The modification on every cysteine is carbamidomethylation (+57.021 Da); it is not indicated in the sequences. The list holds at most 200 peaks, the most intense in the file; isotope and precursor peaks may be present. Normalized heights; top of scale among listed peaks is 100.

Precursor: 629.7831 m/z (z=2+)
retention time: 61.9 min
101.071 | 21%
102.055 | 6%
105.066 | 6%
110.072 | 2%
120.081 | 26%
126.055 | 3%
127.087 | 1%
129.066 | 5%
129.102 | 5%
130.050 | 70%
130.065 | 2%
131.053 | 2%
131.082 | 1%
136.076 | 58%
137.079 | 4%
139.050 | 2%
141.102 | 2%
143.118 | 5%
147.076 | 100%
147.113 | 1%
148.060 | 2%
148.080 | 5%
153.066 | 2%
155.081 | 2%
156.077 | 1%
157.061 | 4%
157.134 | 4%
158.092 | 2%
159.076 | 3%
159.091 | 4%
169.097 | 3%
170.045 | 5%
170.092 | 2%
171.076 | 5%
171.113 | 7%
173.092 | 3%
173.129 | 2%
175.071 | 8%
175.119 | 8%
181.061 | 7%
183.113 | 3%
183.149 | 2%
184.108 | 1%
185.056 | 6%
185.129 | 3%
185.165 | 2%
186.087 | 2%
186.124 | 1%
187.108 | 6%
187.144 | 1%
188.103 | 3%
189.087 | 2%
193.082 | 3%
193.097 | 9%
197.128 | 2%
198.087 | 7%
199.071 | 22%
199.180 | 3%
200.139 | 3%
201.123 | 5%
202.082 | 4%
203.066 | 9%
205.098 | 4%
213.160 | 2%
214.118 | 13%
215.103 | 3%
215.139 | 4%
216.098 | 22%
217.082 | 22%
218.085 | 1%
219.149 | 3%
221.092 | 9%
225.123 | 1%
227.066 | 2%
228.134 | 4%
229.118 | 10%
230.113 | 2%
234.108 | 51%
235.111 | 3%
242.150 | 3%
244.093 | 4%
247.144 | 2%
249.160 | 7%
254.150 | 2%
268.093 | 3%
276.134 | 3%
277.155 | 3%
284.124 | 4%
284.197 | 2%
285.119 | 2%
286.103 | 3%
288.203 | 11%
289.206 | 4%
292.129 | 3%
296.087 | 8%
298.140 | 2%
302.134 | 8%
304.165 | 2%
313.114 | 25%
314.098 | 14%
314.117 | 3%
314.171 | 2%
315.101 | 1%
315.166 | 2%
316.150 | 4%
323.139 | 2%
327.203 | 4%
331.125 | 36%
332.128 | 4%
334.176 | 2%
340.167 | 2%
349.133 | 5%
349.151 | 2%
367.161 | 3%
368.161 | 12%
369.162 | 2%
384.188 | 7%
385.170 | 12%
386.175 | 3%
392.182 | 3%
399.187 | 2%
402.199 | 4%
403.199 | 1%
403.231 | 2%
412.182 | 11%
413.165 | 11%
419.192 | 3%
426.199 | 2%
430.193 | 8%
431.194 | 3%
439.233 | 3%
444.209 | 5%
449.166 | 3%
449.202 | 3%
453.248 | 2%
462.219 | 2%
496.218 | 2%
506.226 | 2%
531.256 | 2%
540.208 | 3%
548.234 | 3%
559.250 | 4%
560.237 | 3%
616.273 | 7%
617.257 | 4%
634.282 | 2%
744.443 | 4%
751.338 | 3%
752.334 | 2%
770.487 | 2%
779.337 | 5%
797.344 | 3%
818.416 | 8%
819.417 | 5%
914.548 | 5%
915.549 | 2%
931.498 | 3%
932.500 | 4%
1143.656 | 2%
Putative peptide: QSDVFGYIDSQ
Estimated confidence: very strong
Other candidates: nothing close
PTMs: none; Calculated monoisotopic mass: 1257.5513 Da; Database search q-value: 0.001; Source protein: Uncharacterized protein (Synpcc7942_0575, Q31QR2); Protein positions: 111-121; Peptide ends: one end was not made by the enzyme
Marked peaks: 147.08: y1; 234.11: y2; 349.13: y3; 462.22: y4; 216.10: b2; 331.13: b3; 430.19: b4; 634.28: b6; 797.34: b7; 129.07: y1-18; 130.05: y1-17; 217.08: y2-17; 444.21: y4-18; 198.09: b2-18; 199.07: b2-17; 313.11: b3-18; 314.10: b3-17; 412.18: b4-18; 413.17: b4-17; 559.25: b5-18; 560.24: b5-17; 616.27: b6-18; 617.26: b6-17; 779.34: b7-18; 101.07: a1; 188.10: a2; 402.20: a4; 175.07: int(SD-28); 185.06: int(SD-18); 187.11: int(DV-28); 193.10: int(GY-28); 201.12: int(ID-28); 203.07: int(SD); 205.10: int(FG); 215.10: int(DV); 219.15: int(VF-28); 221.09: int(GY); 229.12: int(ID); 247.14: int(VF); 249.16: int(YI-28); 277.16: int(YI); 284.12: int(SDV-18); 298.14: int(IDS-18); 302.13: int(SDV); 304.17: int(VFG); 316.15: int(IDS); 334.18: int(GYI); 368.16: int(FGY); 392.18: int(YID); 419.19: int(DVFG); 449.20: int(SDVF); 120.08: imm. F; 136.08: imm. Y; 131.05: y1-17 iso1; 137.08: imm. Y iso1; 148.08: y1 iso1; 218.09: y2-17 iso1; 235.11: y2 iso1; 314.12: b3-18 iso1; 315.10: b3-17 iso1; 332.13: b3 iso1; 369.16: int(FGY) iso1; 403.20: a4 iso1; 431.19: b4 iso1

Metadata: The biological source of the sample is Synechococcus elongatus PCC 7942 = FACHB-805. Recorded for this sample: strain: PCC 7942; material: isolated thylakoid membranes; genotype: wild type; medium: BG11; treatment: growth light (40 µmol photons m-2 s-1); time: 14 days. Digestion of the proteins employed trypsin. What were the spectra measured on? Q Exactive.